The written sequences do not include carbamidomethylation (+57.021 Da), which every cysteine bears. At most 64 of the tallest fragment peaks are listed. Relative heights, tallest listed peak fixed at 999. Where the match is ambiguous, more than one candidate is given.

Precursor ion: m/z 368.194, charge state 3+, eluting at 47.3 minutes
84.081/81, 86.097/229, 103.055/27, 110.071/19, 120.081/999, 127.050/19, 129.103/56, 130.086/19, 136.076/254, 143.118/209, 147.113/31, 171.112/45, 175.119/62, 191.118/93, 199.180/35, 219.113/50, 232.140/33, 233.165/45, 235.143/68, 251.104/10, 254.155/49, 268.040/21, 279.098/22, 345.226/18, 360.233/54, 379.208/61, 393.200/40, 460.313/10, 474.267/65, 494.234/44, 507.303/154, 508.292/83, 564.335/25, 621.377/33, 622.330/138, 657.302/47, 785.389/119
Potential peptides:
  FAVYDFGRK [0.99]
Explained intensity: 72% | Bonds covered: 6 of 8 | Measured neutral mass: 1101.560 Da | Stretches of unproven order: F1-A2, G7-R8
Labelled peaks: 84.081 = Imm-K-NH3, 120.081 = Imm-F, 129.103 = y(1)-H2O, 130.086 = y(1)-NH3, 136.076 = Imm-Y, 143.118 = int(AV-CO), 147.113 = y(1), 171.112 = int(AV), 191.118 = a(2), 219.113 = b(2), 251.104 = int(YD-CO), 254.155 = y(4)++, 279.098 = int(YD), 360.233 = y(3), 393.200 = y(6)++, 507.303 = y(4), 622.330 = y(5), 785.389 = y(6)

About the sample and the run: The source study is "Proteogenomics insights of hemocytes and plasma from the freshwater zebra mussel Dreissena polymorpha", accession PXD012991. The specimen is from Dreissena polymorpha. The proteins had been digested by trypsin. Acquired on Q Exactive.